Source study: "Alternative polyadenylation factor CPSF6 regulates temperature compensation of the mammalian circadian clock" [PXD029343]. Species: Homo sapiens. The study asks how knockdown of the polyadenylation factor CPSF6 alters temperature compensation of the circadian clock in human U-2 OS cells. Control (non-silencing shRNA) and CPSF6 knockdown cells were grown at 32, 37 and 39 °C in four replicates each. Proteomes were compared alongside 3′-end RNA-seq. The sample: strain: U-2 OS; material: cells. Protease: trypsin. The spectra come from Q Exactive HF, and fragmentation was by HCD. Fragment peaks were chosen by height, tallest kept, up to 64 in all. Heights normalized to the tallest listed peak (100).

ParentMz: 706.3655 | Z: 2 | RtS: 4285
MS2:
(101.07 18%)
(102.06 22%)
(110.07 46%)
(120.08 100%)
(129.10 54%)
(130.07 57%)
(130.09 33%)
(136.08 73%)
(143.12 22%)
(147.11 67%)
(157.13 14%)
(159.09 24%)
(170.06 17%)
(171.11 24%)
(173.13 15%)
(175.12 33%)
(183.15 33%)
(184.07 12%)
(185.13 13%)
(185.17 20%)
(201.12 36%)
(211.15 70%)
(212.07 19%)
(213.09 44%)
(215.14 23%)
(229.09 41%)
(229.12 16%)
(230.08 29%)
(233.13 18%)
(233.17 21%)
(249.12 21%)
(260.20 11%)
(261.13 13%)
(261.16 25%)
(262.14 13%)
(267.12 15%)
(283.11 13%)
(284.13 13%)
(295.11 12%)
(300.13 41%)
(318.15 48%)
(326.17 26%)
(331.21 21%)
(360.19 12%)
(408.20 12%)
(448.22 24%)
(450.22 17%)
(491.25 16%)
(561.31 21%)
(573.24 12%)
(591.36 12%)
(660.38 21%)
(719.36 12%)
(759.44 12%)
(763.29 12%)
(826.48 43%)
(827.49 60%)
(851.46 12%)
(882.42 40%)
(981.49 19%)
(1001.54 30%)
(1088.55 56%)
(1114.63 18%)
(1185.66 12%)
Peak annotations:
| m/z | ion |
|---|---|
| 147.11 | y(1) |
| 491.25 | y(4) |
| 719.36 | y(6) |
| 882.42 | y(7) |
| 981.49 | y(8) |
| 171.11 | b(2) |
| 318.15 | b(3) |
| 129.10 | y(1)-H2O |
| 130.09 | y(1)-NH3 |
| 143.12 | a(2) |
| 360.19 | M[Oxidation]LV internal |
| 102.06 | Imm-E |
| 136.08 | Imm-Y |
First choice: GIM[Oxidation]LVYDITNEK, 99%
Mods: oxidation on M3
Calculated mass: 1410.7065 Da
Precursor error: +7.1 ppm
Bond coverage: 7 of 11
Cleavage: one end was not made by the enzyme
Stretches of unproven order: G1-I2, D7-I8, T9-E11